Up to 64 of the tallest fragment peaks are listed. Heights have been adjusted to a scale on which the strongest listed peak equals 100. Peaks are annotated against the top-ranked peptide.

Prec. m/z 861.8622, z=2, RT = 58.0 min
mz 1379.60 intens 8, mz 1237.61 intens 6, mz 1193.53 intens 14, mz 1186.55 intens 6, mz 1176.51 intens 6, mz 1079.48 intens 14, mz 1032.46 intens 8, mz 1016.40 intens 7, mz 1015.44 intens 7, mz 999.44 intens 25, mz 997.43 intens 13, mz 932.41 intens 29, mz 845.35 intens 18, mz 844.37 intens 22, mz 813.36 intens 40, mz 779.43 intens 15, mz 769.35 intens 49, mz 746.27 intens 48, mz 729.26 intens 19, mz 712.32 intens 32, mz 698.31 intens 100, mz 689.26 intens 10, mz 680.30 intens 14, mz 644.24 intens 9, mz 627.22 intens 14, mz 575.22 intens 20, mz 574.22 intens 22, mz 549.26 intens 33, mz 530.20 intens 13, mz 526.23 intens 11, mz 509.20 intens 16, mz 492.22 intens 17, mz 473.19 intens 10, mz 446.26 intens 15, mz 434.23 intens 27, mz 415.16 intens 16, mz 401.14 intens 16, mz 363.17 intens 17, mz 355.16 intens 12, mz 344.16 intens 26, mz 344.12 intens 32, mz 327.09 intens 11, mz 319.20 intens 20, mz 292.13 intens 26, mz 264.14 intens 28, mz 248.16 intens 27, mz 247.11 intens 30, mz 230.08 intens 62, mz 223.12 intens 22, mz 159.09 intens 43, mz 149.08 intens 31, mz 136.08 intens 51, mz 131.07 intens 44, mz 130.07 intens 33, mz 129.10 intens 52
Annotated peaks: 344.16 (y3 +HST), 473.19 (y4 +E), 698.31 (y6 +PQ), 769.35 (y7 +A), 932.41 (y8 +Y), 1079.48 (y9 +F), 1193.53 (y10 +N), 1379.60 (y11 +W), 230.08 (b2 +ND), 344.12 (b3 +N), 530.20 (b4 +W), 644.24 (b5 +N), 680.30 (y6-H2O), 1176.51 (y10-NH3), 327.09 (b3-NH3), 627.22 (b5-NH3), 355.16 (int(PQE)), 492.22 (int(PQEH)), 136.08 (immonium Y), 159.09 (immonium W)
Sequences that fit:
1. NDNWNFYAPQEHST [confident, 99%]
Formula: C76H99N21O26
Mass error: +1.6 ppm
Intensity explained: 41%
Cleavages seen: 9 of 13
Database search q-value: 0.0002
From protein: Isocitrate dehydrogenase [NADP] (PF3D7_1345700, Q8I6T2)
Residues: 455-468
Taxon: Plasmodium falciparum
Precursor neutral mass: 1721.710 Da

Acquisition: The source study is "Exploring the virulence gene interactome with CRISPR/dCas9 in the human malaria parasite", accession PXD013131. Biological source: Plasmodium falciparum 3D7. Recorded for this sample: strain: 3D7. The proteins had been digested by trypsin. Run on Q Exactive HF-X, fragmented with HCD.